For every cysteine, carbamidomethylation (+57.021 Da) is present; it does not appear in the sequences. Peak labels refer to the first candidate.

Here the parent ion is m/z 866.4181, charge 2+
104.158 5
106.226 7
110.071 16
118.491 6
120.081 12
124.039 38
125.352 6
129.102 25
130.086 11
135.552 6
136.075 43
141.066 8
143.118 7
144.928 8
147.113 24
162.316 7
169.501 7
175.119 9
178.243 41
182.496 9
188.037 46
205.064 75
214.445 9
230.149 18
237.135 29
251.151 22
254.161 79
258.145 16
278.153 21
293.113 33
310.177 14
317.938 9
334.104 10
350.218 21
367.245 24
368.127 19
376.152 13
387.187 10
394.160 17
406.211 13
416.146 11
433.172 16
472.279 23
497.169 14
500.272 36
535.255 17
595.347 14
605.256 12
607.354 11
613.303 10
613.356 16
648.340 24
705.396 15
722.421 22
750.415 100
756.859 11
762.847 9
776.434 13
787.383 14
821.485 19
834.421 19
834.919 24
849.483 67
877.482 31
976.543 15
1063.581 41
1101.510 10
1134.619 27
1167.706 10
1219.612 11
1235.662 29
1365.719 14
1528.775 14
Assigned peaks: 147.113 y1; 278.153 y2; 406.211 y3; 535.255 y4; 648.340 y5; 776.434 y6; 877.482 y7; 976.543 y8; 1063.581 y9; 1134.619 y10; 1235.662 y11; 205.064 b2; 368.127 b3; 497.169 b4; 129.102 y1-H2O; 130.086 y1-NH3; 141.066 b2-CH4SO; 433.172 b4-CH4SO; 605.256 b6-CH4SO; 834.421 parent-CH4SO 2+; 258.145 ASV internal; 376.152 YET-H2O internal; 394.160 YET internal; 472.279 TKIE internal; 136.075 imm. Y; 834.919 parent-CH4SO 2+ isotope
Assignment: GM[Oxidation]YETASVTKIEQMK (firm)
Calculated mass: 1730.8219 Da | Precursor error: -0.2 ppm | Share of listed intensity explained: 39% | Cleavages seen: 13 of 14 | Observed mass: 1730.822 Da

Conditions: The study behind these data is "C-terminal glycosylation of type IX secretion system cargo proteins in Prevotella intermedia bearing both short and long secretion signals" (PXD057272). Taxon: Prevotella intermedia ATCC 25611 = DSM 20706. Sample conditions: strain: ATCC 25611; medium: brain-heart infusion and tryptic soy broth with hemin, vitamin K and cysteine; time: 24 h growth. The peptides result from digestion with trypsin. The mass spectrometer was Orbitrap Fusion Lumos.